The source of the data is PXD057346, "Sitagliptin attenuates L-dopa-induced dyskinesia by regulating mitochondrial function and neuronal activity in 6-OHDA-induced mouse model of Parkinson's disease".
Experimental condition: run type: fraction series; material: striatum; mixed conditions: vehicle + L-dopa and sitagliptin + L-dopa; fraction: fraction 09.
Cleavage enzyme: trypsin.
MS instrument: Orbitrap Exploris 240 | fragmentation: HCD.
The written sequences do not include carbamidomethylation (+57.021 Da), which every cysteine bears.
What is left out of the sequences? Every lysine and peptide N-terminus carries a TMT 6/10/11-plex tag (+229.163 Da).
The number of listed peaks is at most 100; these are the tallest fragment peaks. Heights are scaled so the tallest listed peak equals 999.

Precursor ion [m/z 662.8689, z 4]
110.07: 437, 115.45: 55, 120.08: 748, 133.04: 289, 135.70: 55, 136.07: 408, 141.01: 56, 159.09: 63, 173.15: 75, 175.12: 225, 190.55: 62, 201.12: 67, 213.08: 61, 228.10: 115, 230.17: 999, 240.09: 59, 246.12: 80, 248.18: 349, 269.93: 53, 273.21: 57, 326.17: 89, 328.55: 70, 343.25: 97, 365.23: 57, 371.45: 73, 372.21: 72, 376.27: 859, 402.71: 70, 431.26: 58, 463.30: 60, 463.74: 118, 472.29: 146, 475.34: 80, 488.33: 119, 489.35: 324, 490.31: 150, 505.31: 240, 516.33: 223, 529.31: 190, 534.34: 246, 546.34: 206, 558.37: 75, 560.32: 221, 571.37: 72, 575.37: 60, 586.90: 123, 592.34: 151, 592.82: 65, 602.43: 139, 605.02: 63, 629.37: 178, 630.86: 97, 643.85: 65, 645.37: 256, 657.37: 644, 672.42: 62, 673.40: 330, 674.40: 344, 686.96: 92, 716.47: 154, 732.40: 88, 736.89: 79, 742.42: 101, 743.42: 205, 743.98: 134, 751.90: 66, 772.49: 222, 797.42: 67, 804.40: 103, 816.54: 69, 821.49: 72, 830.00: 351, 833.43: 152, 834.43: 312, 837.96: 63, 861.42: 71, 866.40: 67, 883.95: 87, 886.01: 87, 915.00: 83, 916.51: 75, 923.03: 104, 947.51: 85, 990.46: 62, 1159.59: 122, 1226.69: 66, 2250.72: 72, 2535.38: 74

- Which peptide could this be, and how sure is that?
  1. LEGQM[Oxidation]GEDGNSIKVNLIK [99%]

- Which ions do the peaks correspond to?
  y1 +K 376.27 | y2 +I 489.35 | y3 +L 602.43 | y4 +N 716.47 | y6²⁺ +KV 586.90 | y8²⁺ +SI 686.96 | y9²⁺ +N 743.98 | y10²⁺ +G 772.49 | y11²⁺ +D 830.00 | y13²⁺ +GE 923.03 | b1 +L 343.25 | b2 +E 472.29 | b3 +G 529.31 | b4 +Q 657.37 | b5 +M[Oxidation] 804.40 | b6 +G 861.42 | b7 +E 990.46 | y11-NH3²⁺ 821.49 | y12-NH3²⁺ 886.01 | b6-CH4SO 797.42 | a4 629.37 | a6 833.43 | SIK internal 558.37 | KVN internal 571.37 | NSIK internal 672.42 | cleaved tag 230.17

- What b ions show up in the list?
  b1, b2, b3, b4, b5, b6 and b7.

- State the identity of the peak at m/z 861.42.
  m/z 861.42 is identified as b6, representing the first 6 residues (LEGQMG), charge 1+.

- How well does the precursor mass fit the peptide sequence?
  Using the theoretical m/z of 662.8779, one obtains an error of -13.5 ppm.